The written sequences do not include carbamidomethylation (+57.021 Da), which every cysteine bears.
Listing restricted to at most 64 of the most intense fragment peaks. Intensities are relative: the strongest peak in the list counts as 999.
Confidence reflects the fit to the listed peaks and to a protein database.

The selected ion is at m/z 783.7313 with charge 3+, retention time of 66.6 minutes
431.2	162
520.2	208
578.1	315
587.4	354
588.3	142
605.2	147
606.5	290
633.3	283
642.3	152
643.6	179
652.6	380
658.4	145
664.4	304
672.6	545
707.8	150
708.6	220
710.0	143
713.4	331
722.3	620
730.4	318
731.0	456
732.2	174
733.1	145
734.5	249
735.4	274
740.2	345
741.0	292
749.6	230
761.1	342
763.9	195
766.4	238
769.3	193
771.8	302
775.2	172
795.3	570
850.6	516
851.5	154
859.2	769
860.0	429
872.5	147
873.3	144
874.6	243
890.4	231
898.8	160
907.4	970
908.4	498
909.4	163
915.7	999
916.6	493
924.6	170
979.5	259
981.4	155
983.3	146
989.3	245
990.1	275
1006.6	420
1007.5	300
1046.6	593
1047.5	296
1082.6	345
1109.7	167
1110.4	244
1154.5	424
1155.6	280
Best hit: ADADFLQERPTVVGDEGRFNL
Confidence: 0.99
Lower-ranked matches: -
Modifications: none
Backbone bonds with an ion: 12 of 20
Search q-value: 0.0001
Precursor neutral mass: 2348.172 Da
Stretches of unproven order: A1-D4, P10-V12, G17-N20
Annotated peaks: 520.2 -> b5; 606.5 -> y5; 633.3 -> b6; 652.6 -> y12²⁺; 672.6 -> b12²⁺; 730.4 -> y13²⁺; 735.4 -> y6; 795.3 -> y14²⁺; 850.6 -> y7; 851.5 -> y7 M+1; 859.2 -> y15²⁺; 872.5 -> b16²⁺ or b8-H2O; 907.4 -> y8; 908.4 -> y8 M+1; 915.7 -> y16²⁺; 989.3 -> y17²⁺; 1006.6 -> y9; 1007.5 -> y9 M+1; 1046.6 -> b9 or y18²⁺; 1109.7 -> b20²⁺

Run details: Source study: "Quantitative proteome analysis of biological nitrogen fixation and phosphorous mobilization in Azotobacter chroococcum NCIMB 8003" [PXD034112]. Proteins were cut into peptides with trypsin. Acquisition: CID on Orbitrap Fusion. Fragment m/z values are accurate only to about 0.5.